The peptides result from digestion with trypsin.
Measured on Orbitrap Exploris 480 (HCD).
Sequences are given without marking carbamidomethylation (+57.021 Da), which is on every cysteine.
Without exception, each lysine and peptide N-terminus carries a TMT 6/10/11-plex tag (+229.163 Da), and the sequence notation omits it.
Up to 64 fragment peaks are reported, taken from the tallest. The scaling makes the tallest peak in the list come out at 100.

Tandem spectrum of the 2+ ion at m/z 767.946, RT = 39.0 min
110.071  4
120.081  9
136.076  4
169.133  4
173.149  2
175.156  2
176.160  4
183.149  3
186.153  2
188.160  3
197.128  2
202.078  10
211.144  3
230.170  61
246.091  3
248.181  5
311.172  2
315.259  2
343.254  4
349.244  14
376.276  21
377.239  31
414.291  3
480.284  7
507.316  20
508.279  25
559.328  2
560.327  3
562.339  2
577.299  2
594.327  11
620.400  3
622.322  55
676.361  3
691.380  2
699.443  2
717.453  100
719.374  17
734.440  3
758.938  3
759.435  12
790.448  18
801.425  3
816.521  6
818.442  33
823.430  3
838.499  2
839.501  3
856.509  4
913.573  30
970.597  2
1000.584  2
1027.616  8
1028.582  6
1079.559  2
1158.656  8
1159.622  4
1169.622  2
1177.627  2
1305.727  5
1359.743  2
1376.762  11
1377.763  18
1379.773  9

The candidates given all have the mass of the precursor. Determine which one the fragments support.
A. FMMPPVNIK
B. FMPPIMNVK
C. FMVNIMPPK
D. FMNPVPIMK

Option D: FMNPVPIMK. The b and y ion matches total 6 for A, 6 for B, 6 for C and 15 for D.

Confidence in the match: very strong, 99%
Annotated peaks: 120.081 [immonium F] | 169.133 [PV-CO internal] | 183.149 [PI-CO internal] | 197.128 [PV internal] | 211.144 [PI internal] | 230.170 [cleaved tag] | 246.091 [MN internal] | 311.172 [NPV internal] | 349.244 [a1+] | 376.276 [y1+] | 377.239 [b1+] | 480.284 [a2+] | 507.316 [y2+] | 508.279 [b2+] | 594.327 [a3+] | 620.400 [y3+] | 622.322 [b3+] | 691.380 [a4+] | 699.443 [y4-H2O+] | 717.453 [y4+] | 719.374 [b4+] | 758.938 [p-H2O++] | 759.435 [p-NH3++] | 790.448 [a5+] | 816.521 [y5+] | 818.442 [b5+] | 913.573 [y6+] | 1000.584 [a7+] | 1027.616 [y7+] | 1028.582 [b7+] | 1158.656 [y8+] | 1159.622 [b8+]